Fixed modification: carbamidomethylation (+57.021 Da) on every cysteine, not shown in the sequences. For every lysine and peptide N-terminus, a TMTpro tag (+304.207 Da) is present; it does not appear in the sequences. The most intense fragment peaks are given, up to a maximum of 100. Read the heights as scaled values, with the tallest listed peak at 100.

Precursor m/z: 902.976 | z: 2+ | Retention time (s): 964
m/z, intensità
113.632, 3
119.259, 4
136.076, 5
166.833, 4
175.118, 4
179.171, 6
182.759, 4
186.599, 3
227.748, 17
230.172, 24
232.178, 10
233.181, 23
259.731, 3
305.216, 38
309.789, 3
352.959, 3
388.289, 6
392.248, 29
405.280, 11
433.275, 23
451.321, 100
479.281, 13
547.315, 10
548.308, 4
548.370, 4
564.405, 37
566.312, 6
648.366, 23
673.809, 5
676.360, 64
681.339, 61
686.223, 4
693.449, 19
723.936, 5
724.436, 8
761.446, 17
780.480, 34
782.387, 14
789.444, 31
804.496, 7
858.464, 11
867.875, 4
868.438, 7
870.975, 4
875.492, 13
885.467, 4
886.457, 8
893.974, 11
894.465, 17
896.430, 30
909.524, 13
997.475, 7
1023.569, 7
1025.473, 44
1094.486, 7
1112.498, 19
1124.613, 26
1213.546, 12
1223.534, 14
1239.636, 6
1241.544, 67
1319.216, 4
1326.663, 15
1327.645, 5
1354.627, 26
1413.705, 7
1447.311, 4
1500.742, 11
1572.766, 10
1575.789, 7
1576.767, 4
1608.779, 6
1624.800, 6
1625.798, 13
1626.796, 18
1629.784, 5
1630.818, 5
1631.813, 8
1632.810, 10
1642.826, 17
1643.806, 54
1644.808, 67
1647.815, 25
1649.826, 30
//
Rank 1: SSSDTNESEIK
Probability correct: 99%
Competing matches: none in contention
Modified residues: only the fixed ones | Calculated monoisotopic mass: 1803.9347 Da | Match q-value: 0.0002 | Species: Homo sapiens | Observed mass: 1803.937 Da | Order not shown by the fragments: none
What each peak is:
* 305.216 = tag ion
* 392.248 = b1+
* 451.321 = y1+
* 479.281 = b2+
* 564.405 = y2+
* 566.312 = b3+
* 681.339 = b4+
* 693.449 = y3+
* 780.480 = y4+
* 782.387 = b5+
* 868.438 = a6+
* 893.974 = precursor-H2O++
* 894.465 = precursor-NH3++
* 896.430 = b6+
* 909.524 = y5+
* 997.475 = a7+
* 1023.569 = y6+
* 1025.473 = b7+
* 1094.486 = b8-H2O+
* 1112.498 = b8+
* 1124.613 = y7+
* 1213.546 = a9+
* 1223.534 = b9-H2O+
* 1239.636 = y8+
* 1241.544 = b9+
* 1326.663 = y9+
* 1354.627 = b10+
* 1413.705 = y10+

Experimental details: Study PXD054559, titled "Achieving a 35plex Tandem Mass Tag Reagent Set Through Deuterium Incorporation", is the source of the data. This one is from Homo sapiens. The proteins had been digested by trypsin. Ions fragmented via HCD.